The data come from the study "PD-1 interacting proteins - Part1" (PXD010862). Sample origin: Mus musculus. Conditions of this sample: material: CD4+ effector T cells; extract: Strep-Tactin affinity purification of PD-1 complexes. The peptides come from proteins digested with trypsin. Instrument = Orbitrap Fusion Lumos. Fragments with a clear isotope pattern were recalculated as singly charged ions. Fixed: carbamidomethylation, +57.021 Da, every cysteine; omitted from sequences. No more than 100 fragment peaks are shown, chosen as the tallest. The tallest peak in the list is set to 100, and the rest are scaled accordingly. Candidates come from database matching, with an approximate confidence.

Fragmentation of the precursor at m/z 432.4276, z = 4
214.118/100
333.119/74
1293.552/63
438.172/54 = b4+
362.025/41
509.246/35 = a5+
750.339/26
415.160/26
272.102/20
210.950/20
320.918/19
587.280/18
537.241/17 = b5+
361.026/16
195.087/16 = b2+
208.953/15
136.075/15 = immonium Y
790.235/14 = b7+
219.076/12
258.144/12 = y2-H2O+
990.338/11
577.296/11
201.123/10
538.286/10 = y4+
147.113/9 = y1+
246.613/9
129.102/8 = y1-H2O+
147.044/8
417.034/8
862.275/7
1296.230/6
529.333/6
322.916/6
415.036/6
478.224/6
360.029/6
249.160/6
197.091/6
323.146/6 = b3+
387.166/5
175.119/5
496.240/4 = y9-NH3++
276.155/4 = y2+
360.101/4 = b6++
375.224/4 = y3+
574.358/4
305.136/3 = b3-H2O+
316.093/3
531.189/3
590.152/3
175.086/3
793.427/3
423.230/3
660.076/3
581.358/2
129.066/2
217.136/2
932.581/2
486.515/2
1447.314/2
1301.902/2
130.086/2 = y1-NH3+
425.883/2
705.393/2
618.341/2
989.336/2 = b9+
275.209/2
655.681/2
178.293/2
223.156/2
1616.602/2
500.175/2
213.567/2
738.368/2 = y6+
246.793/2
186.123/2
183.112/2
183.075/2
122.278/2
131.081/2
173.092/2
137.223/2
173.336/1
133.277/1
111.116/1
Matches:
#1 GHQDVEAAQAEYVEK plus an iron(III) ion in place of three protons (+52.911 Da), site not determined (strong, 90%)
Protein: Propionyl-CoA carboxylase beta chain, mitochondrial (Pccb, Q99MN9)
Location: 477-491
Species: Mus musculus
Neutral mass: 1725.681 Da